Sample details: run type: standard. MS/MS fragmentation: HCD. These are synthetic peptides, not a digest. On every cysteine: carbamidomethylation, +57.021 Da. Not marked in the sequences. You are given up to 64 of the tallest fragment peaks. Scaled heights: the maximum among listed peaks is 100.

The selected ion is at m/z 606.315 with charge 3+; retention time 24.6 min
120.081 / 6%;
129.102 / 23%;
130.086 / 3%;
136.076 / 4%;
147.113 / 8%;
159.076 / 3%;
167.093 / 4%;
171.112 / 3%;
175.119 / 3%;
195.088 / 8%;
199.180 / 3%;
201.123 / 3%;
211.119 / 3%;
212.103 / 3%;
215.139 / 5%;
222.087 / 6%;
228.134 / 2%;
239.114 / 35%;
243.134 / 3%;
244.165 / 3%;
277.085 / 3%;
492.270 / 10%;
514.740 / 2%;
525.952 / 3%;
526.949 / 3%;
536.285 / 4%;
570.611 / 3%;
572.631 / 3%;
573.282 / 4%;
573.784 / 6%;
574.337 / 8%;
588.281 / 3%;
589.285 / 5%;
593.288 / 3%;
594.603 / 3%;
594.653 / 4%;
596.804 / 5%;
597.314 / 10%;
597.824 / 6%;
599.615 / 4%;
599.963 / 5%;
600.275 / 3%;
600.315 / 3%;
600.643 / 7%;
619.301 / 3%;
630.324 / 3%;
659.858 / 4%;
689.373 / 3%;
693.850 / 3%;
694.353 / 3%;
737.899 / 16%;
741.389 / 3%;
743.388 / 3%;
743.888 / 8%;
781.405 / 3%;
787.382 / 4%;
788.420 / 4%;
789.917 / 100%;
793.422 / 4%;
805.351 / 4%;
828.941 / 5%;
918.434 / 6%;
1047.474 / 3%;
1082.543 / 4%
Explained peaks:
y1: 147.113
y12++: 659.858
y13++: 741.389
y14++: 789.917
y14+++: 526.949
y15+++: 572.631
b2: 239.114
b7: 781.405
y1-H2O: 129.102
y1-NH3: 130.086
a2: 211.119
parent-H2O+++: 600.315
parent-NH3+++: 600.643
int. LG: 171.112
int. NL: 228.134
imm(Y): 136.076
Candidate sequences: {"THPYGPKYQNLNLGSK": "very likely"}
Modifications: none; Theoretical neutral mass: 1815.9268 Da; Order taken from the database: G5-K7, Y8-S15